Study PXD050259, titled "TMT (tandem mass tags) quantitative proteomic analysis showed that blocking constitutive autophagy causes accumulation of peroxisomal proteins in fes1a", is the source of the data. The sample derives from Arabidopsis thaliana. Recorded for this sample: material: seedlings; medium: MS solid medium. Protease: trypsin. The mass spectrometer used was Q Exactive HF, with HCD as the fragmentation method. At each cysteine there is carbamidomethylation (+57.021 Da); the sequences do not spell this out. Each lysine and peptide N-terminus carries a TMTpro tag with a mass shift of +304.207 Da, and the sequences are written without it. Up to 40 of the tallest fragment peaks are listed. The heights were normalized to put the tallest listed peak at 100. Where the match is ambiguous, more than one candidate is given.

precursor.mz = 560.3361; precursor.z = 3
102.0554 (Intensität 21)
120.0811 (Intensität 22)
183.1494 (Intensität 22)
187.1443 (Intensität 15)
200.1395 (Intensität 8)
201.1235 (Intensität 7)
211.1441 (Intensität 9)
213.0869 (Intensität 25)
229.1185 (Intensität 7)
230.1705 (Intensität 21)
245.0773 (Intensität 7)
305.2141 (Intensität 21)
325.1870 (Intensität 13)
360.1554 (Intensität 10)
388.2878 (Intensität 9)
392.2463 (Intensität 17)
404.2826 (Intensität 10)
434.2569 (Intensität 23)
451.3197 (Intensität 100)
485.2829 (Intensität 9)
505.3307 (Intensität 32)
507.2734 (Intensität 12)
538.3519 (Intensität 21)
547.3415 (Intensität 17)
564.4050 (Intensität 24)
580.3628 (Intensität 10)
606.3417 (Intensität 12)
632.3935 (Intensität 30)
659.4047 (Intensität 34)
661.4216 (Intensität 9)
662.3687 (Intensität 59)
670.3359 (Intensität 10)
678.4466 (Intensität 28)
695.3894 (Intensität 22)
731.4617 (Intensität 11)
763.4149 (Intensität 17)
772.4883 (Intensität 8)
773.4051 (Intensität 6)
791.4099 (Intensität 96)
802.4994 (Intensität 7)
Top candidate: ELDEPLNLK - very high
Chemical formula: C63[13C]14H129N13[15N]4O23; Theoretical neutral mass: 1677.9798 Da; Intensity explained: 58%; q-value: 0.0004; Observed mass: 1677.986 Da; Order not shown by the fragments: P5-L6
What each peak is:
102.0554  E immonium
183.1494  internal-PL-28
201.1235  internal-LD-28
211.1441  internal-PL
229.1185  internal-LD
245.0773  internal-DE
305.2141  whole tag
325.1870  internal-PLN
434.2569  b1
451.3197  y1
547.3415  b2
564.4050  y2
661.4216  y3-17
662.3687  b3
678.4466  y3
763.4149  a4
773.4051  b4-18
791.4099  b4